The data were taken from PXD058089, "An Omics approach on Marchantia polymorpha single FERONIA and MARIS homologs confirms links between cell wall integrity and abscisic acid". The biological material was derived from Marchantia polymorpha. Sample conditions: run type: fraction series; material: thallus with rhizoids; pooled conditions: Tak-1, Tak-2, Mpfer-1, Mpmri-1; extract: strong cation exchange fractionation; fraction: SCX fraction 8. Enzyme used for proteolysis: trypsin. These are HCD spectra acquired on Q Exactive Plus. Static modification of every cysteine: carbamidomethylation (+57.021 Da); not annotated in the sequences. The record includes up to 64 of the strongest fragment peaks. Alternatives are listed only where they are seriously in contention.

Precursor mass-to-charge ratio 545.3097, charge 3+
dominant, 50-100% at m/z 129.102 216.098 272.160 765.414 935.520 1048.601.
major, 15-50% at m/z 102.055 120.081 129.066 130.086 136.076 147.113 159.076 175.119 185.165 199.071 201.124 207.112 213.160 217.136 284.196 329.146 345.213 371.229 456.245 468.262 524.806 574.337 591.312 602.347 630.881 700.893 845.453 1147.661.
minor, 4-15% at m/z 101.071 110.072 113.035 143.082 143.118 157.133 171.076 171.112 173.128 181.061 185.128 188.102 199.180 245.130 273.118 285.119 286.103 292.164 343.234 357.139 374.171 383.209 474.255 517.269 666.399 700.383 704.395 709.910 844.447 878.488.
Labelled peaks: 147.113 = y1, 345.213 = y3, 474.255 = y4, 602.347 = y5, 765.414 = y6, 383.209 = y6 2+, 878.488 = y7, 935.520 = y8, 468.262 = y8 2+, 1048.601 = y9, 524.806 = y9 2+, 1147.661 = y10, 574.337 = y10 2+, 630.881 = y11 2+, 666.399 = y12 2+, 709.910 = y13 2+, 216.098 = b2, 374.171 = b4, 129.102 = y1-H2O, 130.086 = y1-NH3, 456.245 = y4-H2O, 199.071 = b2-NH3, 285.119 = b3-H2O, 286.103 = b3-NH3, 357.139 = b4-NH3, 188.102 = a2, 143.118 = internal IG-CO, 157.133 = internal AL-CO, 159.076 = internal SA, 171.112 = internal IG, 185.128 = internal AL, 185.165 = internal LV-CO, 213.160 = internal LV, 272.160 = internal SAL, 273.118 = internal NSA, 284.196 = internal ALV, 292.164 = internal YK, 371.229 = internal SALV, 102.055 = imm. E, 136.076 = imm. Y
Ranked matches: {"TNSALVIGIYKEPTK": "99%"}
Molecular formula: C74H124N18O23; Monoisotopic mass: 1632.9087 Da; Bonds covered: 12 of 14; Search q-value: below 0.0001; Organism: Marchantia polymorpha; Order taken from the database: T1-N2, P13-T14